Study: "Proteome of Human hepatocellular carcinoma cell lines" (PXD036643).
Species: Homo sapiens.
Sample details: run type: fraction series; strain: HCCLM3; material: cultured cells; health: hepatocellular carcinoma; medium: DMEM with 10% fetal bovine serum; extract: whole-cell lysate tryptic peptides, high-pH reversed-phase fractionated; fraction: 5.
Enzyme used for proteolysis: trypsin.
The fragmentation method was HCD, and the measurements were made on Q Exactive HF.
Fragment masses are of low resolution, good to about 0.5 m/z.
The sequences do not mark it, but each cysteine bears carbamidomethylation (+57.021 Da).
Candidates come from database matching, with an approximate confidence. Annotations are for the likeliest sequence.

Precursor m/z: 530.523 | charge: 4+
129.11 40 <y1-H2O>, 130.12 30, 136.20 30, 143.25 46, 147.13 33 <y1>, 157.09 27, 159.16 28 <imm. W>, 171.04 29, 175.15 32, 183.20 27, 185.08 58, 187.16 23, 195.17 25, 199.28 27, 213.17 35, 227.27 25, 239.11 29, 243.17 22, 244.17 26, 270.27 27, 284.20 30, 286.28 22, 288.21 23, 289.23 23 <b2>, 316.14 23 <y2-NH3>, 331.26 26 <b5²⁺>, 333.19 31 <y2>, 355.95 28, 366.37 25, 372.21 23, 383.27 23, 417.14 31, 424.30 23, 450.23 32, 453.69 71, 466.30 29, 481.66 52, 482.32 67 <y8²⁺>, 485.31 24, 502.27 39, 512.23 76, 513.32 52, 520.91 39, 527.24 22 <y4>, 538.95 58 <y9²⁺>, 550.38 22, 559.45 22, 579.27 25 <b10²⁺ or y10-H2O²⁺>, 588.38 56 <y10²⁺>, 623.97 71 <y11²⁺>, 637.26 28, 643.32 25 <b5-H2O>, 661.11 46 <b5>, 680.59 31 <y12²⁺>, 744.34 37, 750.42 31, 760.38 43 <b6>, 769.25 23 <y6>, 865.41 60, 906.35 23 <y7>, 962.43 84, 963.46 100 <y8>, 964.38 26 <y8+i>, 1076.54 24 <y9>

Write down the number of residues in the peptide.
Its length is 18 residues.

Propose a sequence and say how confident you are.
CKNEEVLAVLGHELGHWK [99%]